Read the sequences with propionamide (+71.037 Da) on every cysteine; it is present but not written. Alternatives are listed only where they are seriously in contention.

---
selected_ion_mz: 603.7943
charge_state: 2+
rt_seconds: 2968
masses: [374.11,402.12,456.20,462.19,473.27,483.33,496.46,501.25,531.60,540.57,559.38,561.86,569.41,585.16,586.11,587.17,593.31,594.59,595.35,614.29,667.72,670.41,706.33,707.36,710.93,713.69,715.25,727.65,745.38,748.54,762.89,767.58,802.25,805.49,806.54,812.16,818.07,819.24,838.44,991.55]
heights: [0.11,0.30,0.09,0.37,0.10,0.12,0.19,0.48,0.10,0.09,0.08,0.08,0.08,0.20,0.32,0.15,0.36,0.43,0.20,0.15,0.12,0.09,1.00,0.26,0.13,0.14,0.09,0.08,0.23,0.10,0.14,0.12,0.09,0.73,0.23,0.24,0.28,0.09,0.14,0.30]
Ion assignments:
  462.19 y4+
  593.31 y5+
  706.33 y6+
  805.49 y7+
  991.55 y8+
  496.46 y8++
  402.12 b4+
  501.25 b5+
  614.29 b6+
  745.38 b7+
  802.25 b8+
  483.33 b5-H2O+
  374.11 a4+
  473.27 a5+
  594.59 precursor-H2O++
  707.36 y6+ 13C
  806.54 y7+ 13C
First choice: SGAWVLMGEEK
Confidence in the match: confident, 99%
Modified residues: none | Calculated monoisotopic mass: 1205.5751 Da | Mass error: -0.8 ppm | Matched intensity: 63% | Backbone bonds with an ion: 6 of 10 | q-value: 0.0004 | Neutral mass: 1205.574 Da

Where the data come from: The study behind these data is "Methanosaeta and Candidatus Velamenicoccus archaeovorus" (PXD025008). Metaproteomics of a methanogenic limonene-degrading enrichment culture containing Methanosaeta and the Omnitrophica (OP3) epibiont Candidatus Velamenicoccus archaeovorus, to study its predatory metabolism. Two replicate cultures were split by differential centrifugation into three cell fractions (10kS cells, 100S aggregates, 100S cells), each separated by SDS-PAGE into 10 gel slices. Proteolysis was carried out with trypsin. Mass spectrometer: LTQ Orbitrap Velos. Fragmentation method: CID. The fragment scans are low resolution (about ±0.5 m/z).